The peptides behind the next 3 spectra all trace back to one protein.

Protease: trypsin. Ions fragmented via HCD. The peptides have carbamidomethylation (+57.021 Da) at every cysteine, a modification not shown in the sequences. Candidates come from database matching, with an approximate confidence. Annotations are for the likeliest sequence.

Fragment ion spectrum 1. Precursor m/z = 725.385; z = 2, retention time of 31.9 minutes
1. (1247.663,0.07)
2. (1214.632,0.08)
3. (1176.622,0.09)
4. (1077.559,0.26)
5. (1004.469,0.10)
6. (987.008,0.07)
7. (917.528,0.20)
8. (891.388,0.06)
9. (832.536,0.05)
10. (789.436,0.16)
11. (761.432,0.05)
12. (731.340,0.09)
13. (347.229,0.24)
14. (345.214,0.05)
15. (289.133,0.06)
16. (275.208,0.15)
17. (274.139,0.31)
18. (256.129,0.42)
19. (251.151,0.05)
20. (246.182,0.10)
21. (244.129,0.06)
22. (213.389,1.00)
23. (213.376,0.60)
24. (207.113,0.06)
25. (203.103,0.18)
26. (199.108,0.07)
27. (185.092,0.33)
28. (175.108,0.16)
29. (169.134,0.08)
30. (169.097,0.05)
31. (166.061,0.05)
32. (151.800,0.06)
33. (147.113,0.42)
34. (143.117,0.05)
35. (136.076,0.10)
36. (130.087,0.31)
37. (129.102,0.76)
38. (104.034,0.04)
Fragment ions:
147.113 y(1) +K
246.182 y(2) +V
347.229 y(3) +T
789.436 y(7)
917.528 y(8) +K
1077.559 y(9) +C
1176.622 y(10) +V
1247.663 y(11) +A
203.103 b(2) +TT
274.139 b(3) +A
891.388 b(8)
1004.469 b(9) +L
129.102 y(1)-18
130.087 y(1)-17
185.092 b(2)-18
256.129 b(3)-18
175.108 a(2)
244.129 int. KD
289.133 int. CK
Potential peptides:
  TTAVCKDDLVTVK | 99%

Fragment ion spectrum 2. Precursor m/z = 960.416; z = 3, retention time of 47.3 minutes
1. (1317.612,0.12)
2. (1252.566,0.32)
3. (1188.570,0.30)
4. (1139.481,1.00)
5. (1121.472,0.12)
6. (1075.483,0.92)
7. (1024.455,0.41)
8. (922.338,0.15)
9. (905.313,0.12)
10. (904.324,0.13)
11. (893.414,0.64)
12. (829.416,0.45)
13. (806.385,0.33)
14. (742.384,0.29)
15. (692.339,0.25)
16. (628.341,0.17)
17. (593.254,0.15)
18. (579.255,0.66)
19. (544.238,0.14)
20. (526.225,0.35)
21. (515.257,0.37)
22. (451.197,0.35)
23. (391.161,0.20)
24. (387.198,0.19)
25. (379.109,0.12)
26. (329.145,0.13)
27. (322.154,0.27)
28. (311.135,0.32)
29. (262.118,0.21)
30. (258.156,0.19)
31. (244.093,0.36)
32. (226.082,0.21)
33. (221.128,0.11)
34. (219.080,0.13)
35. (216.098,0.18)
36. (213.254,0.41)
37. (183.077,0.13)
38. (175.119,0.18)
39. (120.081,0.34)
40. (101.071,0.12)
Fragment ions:
175.119 y(1) +R
322.154 y(2) +M[+15.9949]
451.197 y(3) +E
579.255 y(4) +Q
692.339 y(5) +I
806.385 y(6) +N
893.414 y(7) +S
1024.455 y(8) +M
1139.481 y(9) +D
1252.566 y(10) +I
329.145 b(3) +EAQ
544.238 b(5) +NT
922.338 b(8) +CAM[+15.9949]
258.156 y(2)-64
387.198 y(3)-64
515.257 y(4)-64
628.341 y(5)-64
742.384 y(6)-64
829.416 y(7)-64
1075.483 y(9)-64
1121.472 y(9)-18
1188.570 y(10)-64
1317.612 y(11)-64
183.077 b(2)-18
311.135 b(3)-18
526.225 b(5)-18
904.324 b(8)-18
905.313 b(8)-17
216.098 int. NT
219.080 int. AM[+15.9949]
226.082 int. NE-18
244.093 int. NE
262.118 int. FN
379.109 int. CAM[+15.9949]
391.161 int. FNE
101.071 imm Q
120.081 imm F
Potential peptides:
  EAQNTCAM[+15.9949]LTTFNEIDMSNIQEM[+15.9949]R | 99%

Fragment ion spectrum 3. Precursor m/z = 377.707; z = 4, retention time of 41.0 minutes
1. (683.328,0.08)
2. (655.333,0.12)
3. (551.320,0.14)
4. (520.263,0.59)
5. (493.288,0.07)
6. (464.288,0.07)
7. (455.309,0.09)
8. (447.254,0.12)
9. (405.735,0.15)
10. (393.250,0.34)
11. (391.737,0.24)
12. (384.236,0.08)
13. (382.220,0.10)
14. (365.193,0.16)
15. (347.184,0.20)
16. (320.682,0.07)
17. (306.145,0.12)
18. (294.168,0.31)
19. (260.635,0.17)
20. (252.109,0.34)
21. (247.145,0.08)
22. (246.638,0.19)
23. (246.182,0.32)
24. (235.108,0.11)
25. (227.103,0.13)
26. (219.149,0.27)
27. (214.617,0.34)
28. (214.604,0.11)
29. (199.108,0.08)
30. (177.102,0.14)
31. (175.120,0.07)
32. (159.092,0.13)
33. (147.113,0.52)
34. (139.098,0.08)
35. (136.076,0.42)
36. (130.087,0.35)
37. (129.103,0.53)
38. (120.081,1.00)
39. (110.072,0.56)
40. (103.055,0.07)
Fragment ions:
147.113 y(1) +K
246.182 y(2) +V
393.250 y(3) +F
464.288 y(4) +A
551.320 y(5) +S
252.109 b(2) +HN
365.193 b(3) +L
493.288 b(4) +K
247.145 b(4)^2
405.735 b(7)^2 +LGF
129.103 y(1)-18
130.087 y(1)-17
347.184 b(3)-18
306.145 int. SAF
110.072 imm H
120.081 imm F
Potential peptides:
  HNLKLGFM[+15.9949]SAFVK | 99%

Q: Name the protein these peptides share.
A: Dihydrolipoyllysine-residue succinyltransferase component of 2-oxoglutarate dehydrogenase complex, mitochondrial (DLST, P36957, Homo sapiens).

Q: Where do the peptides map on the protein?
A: TTAVCKDDLVTVK (62-74), EAQNTCAMLTTFNEIDMSNIQEMR (240-263), HNLKLGFMSAFVK (274-286).

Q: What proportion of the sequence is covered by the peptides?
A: 50 of 453 amino acid residues (11%).